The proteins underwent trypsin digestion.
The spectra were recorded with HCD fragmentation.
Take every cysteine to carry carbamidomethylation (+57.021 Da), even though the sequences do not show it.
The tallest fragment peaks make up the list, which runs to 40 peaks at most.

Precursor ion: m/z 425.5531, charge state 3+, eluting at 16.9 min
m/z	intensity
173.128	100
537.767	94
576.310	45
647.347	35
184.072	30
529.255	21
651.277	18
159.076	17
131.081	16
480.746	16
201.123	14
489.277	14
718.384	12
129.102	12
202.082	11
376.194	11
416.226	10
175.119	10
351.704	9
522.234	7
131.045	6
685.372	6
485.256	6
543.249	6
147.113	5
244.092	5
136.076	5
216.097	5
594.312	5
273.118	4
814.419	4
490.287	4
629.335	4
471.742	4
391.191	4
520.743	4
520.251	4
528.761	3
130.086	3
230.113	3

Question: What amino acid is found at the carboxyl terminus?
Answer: R, that is, arginine.

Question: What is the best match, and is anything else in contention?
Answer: SLNEESLGNRR
Confidence: near certain, 99%

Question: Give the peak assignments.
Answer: 175.119 is y1 | 351.704 is y6²⁺ | 416.226 is y7²⁺ | 480.746 is y8²⁺ | 537.767 is y9²⁺ | 594.312 is y10²⁺ | 201.123 is b2 | 485.256 is y4-NH3 | 685.372 is y6-NH3 | 814.419 is y7-NH3 | 471.742 is y8-H2O²⁺ | 528.761 is y9-H2O²⁺ | 529.255 is y9-NH3²⁺ | 173.128 is a2 | 216.097 is internal NE-CO | 244.092 is internal NE

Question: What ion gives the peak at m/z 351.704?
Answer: The peak at m/z 351.704 is the ion y6²⁺, which here means the last 6 residues (SLGNRR), charge 2+.

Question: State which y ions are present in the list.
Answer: y1, y6, y7, y8, y9 and y10.

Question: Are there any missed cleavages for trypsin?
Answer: The enzyme failed to cut after R10, giving a count of 1.

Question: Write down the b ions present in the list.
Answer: b2.